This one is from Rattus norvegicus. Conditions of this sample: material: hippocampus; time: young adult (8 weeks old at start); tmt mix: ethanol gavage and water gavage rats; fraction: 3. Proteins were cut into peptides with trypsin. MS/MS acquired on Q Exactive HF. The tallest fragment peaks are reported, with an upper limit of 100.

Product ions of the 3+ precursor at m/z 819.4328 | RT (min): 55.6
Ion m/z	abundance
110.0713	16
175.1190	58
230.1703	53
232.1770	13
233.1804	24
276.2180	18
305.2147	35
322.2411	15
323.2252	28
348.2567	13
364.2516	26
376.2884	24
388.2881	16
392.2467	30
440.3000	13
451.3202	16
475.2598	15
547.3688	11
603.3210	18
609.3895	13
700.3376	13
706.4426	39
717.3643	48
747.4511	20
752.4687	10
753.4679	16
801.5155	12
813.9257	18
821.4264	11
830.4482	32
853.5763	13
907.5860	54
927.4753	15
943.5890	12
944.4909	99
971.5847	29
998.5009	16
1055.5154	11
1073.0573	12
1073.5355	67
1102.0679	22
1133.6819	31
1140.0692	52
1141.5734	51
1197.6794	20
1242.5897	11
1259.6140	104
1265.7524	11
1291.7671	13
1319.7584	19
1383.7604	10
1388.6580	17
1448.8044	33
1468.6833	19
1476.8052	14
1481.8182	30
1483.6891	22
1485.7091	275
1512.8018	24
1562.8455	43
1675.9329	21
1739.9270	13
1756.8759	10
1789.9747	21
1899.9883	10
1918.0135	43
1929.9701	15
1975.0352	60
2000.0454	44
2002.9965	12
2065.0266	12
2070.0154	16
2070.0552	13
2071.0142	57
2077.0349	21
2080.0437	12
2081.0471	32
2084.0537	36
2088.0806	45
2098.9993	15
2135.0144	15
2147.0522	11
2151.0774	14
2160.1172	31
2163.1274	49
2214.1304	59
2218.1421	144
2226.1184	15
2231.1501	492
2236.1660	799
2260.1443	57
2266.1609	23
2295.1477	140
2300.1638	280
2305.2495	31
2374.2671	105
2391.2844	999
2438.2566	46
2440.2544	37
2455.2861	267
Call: (tmtpro)-SM(ox)K(tmtpro)PEWENLNQSNVR [0.99]
Modifications: a TMTpro tag on the N-terminus, oxidation on M2 and a TMTpro tag on K3
Chemical formula: C93[13C]14H172N26[15N]4O33S
Precursor error: -0.4 ppm
Backbone bonds with an ion: 12 of 14
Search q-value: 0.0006
Source protein: Solute carrier family 12 member 5 (Slc12a5, Q63633)
Residues: 1057-1071
Organism: Rattus norvegicus
Assigned peaks: {"1485.7091": "y(12)", "1259.6140": "y(10)", "944.4909": "y(8)", "1073.5355": "y(9)", "175.1190": "y(1)", "907.5860": "b(3)-64", "717.3643": "y(6)", "1918.0135": "y(13)", "1562.8455": "b(8)-64", "305.2147": "whole tag", "1448.8044": "b(7)-64", "830.4482": "y(7)", "1133.6819": "b(5)-64", "392.2467": "b(1)", "971.5847": "b(3)", "364.2516": "a(1)", "1512.8018": "b(7)", "1789.9747": "b(10)-64", "1675.9329": "b(9)-64", "1197.6794": "b(5)", "1468.6833": "y(12)-17", "1319.7584": "b(6)-64", "813.9257": "b(8)^2+", "603.3210": "y(5)", "1388.6580": "y(11)", "475.2598": "y(4)", "1739.9270": "b(9)", "700.3376": "y(6)-17", "943.5890": "a(3)", "1055.5154": "y(9)-18", "1242.5897": "y(10)-17", "1383.7604": "b(6)", "1899.9883": "y(13)-18"}